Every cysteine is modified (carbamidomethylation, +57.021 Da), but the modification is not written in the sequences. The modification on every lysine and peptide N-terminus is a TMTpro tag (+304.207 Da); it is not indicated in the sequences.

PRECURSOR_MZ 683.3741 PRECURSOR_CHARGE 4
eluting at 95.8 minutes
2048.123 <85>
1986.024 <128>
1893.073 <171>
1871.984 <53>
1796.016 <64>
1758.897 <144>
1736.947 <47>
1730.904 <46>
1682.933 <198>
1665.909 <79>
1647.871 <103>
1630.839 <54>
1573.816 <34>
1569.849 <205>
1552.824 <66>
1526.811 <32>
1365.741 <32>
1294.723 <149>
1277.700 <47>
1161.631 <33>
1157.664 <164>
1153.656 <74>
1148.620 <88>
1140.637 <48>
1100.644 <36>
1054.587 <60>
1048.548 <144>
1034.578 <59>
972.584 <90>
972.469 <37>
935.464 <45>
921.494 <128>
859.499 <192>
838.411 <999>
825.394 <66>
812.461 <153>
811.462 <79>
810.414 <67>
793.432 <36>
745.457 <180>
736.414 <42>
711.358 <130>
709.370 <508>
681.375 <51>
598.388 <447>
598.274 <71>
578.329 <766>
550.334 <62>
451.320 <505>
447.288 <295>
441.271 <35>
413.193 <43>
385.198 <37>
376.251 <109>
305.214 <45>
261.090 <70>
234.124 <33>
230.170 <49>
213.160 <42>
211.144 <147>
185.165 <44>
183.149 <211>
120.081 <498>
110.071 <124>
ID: AAMMEPLIGFAHGQINFFK (confident, 99%)
Modified residues: only the fixed ones; Theoretical neutral mass: 2729.4683 Da; Error: -0.4 ppm; Explained intensity: 83%; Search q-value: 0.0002; Residues the ladder does not order: G9-A11
Peaks accounted for:
451.320  y1+ +K
598.388  y2+ +F
745.457  y3+ +F
859.499  y4+ +N
972.584  y5+ +I
1100.644  y6+ +Q
1157.664  y7+ +G
1294.723  y8+ +H
1569.849  y11+ +GFA
1682.933  y12+ +I
1796.016  y13+ +L
1893.073  y14+ +P
376.251  b1+ +A
447.288  b2+ +A
578.329  b3+ +M
709.370  b4+ +M
838.411  b5+ +E
935.464  b6+ +P
1048.548  b7+ +L
1161.631  b8+ +I
1573.816  b12+
1630.839  b13+ +G
1758.897  b14+ +Q
1871.984  b15+ +I
1986.024  b16+ +N
1140.637  y7-NH3+
1277.700  y8-NH3+
1552.824  y11-NH3+
1665.909  y12-NH3+
550.334  a3+
681.375  a4+
810.414  a5+
1730.904  a14+
1365.741  precursor++
183.149  int PL-CO
211.144  int PL
261.090  int ME
413.193  int GFAH
110.071  Imm-H
120.081  Imm-F
305.214  tag ion

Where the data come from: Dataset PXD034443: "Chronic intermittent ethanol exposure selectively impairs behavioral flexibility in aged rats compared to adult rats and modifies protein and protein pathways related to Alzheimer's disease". Sample organism: Rattus norvegicus. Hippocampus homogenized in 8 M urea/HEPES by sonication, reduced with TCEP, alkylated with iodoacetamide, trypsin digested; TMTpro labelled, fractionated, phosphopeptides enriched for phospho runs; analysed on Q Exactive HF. Sample conditions: material: hippocampus; time: young adult (8 weeks old at start); tmt mix: ethanol gavage and water gavage rats; fraction: 23. Proteolytic enzyme: trypsin. Spectrometer: Q Exactive HF.